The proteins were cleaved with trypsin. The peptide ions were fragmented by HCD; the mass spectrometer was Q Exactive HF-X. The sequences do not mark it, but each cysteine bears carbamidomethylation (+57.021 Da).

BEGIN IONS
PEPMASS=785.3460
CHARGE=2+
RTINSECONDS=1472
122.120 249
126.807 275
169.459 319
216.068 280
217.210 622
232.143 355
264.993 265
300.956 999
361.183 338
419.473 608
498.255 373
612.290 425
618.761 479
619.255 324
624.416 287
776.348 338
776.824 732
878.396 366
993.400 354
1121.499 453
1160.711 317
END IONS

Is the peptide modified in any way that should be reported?
No, nothing to report.

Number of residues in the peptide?
13 amino acid residues.

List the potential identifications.
YGIDQDEHNHEGR 99%

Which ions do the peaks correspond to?
232.14 is y2; 361.18 is y3; 498.26 is y4; 612.29 is y5; 618.76 is y10++; 776.35 is parent-H2O++; 776.82 is parent-NH3++; 878.40 is y7; 1121.50 is y9